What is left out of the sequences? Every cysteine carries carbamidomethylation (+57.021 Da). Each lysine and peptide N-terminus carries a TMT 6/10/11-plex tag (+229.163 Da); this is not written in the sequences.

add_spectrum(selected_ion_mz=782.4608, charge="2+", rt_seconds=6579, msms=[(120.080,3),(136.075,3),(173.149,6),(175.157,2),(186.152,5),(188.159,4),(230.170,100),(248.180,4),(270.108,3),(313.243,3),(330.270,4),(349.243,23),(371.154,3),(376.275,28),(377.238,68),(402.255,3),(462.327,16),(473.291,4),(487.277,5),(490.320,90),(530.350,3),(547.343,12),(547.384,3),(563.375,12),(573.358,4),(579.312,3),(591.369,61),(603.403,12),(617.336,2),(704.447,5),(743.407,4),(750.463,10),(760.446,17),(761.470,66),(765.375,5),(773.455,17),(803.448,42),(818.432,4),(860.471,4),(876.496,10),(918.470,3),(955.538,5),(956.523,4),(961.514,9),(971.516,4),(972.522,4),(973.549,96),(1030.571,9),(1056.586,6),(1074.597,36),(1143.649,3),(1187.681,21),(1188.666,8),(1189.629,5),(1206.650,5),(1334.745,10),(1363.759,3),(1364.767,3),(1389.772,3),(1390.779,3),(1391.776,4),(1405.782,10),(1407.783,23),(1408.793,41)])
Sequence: FLTPDGTINK 99%
Chemical formula: C66[13C]8H120N14[15N]2O20
Calculated monoisotopic mass: 1562.9074 Da
Intensity explained: 76%
Bonds covered: 9 of 9
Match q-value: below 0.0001
Source protein: Cytochrome P450 1A1 (CYP1A1, Q5KQT7)
Position in protein: 437-446
Stretches of unproven order: none
Labelled peaks:
intact tag: 230.170
y7: 973.549
b2: 490.320
b1: 377.238
y5: 761.470
b3: 591.369
b5: 803.448
b8: 1074.597
y1: 376.275
a1: 349.243
y9: 1187.681
prec-H2O^2+: 773.455
a2: 462.327
a3: 563.375
y3: 603.403
y6: 876.496
b7: 961.514
b8-H2O: 1056.586
y7^2+: 487.277
y7-H2O: 955.538
y4: 704.447
b3-H2O: 573.358
b6: 860.471
y7-NH3: 956.523
y2-NH3: 473.291
internal-TPDG: 371.154
F immonium: 120.080
internal-PDG: 270.108

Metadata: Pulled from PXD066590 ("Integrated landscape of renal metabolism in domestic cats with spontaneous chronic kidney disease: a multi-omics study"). The sample was taken from Felis catus. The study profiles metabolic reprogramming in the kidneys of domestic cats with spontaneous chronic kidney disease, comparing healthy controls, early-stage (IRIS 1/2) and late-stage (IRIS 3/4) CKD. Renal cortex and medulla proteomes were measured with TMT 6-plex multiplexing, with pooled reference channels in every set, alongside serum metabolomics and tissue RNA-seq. The sample: material: kidney cortex. Proteolytic enzyme: trypsin. Mass spectrometer used: Orbitrap Fusion Lumos.